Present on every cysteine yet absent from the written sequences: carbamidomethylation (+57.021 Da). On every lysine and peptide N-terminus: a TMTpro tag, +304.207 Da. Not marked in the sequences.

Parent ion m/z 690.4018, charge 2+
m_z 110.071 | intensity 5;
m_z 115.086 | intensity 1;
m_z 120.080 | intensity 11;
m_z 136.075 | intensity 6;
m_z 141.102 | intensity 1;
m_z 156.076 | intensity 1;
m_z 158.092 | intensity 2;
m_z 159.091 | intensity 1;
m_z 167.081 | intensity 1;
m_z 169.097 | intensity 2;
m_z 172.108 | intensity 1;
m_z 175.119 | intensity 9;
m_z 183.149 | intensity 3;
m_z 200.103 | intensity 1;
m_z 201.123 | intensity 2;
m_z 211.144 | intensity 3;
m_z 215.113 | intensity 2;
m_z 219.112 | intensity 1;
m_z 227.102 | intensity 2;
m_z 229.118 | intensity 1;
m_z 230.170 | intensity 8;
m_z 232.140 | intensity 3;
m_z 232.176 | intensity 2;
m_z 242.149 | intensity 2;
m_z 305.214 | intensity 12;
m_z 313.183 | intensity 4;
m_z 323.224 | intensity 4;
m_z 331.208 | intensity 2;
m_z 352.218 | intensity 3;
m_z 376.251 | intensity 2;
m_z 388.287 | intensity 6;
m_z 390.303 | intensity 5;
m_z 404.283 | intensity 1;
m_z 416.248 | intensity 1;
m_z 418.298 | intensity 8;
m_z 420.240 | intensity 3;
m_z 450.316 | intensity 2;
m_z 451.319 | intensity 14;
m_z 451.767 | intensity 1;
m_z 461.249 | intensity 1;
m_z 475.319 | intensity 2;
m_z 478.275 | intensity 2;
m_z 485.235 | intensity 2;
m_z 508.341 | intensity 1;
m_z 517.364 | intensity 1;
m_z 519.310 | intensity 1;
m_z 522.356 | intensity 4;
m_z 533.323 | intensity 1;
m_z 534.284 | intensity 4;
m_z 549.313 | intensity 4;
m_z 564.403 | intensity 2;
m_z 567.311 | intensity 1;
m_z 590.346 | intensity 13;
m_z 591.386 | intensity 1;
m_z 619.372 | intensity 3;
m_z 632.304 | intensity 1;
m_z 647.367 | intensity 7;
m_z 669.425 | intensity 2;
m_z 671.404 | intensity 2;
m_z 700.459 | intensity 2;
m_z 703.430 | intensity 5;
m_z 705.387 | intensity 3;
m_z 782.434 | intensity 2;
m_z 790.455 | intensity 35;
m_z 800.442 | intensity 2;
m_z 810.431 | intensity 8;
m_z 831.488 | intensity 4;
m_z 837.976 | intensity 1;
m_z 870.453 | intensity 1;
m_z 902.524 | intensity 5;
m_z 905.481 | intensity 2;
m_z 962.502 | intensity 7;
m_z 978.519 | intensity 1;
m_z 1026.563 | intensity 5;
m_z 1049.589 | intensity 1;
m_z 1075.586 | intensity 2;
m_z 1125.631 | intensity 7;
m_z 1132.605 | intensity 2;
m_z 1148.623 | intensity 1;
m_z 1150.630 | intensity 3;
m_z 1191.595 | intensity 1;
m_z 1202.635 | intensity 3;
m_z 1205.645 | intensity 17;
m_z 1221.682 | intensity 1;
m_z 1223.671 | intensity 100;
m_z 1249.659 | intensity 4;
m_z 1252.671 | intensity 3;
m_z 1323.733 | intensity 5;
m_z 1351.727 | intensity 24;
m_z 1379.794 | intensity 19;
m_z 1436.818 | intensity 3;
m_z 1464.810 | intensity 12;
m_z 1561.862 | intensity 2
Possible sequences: {"IGDLQAFVGR": "99%"}
Modifications: only the fixed ones; Calculated mass: 1378.7893 Da; Error: -0.2 ppm; Explained intensity: 31%; Bonds covered: 9 of 9; From protein: Amino acid transporter heavy chain SLC3A2 (Slc3a2, P10852); Protein positions: 120-129; Species: Mus musculus; Observed mass: 1378.789 Da; Order taken from the database: none
Peak annotations: [(790.455, "y7"), (1379.794, "precursor"), (590.346, "b3"), (305.214, "intact tag"), (120.080, "imm F"), (175.119, "y1"), (418.298, "b1"), (962.502, "y9"), (902.524, "b6"), (703.430, "b4"), (390.303, "a1"), (831.488, "b5"), (549.313, "y5"), (232.140, "y2"), (331.208, "y3"), (158.092, "y1-NH3"), (215.113, "y2-NH3"), (905.481, "y8"), (475.319, "b2"), (478.275, "y4"), (1049.589, "b7"), (461.249, "y4-NH3")]

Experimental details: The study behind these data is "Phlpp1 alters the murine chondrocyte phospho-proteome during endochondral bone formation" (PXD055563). The sample material stems from Mus musculus. Proteins were digested with trypsin. MS used: Orbitrap Fusion Lumos.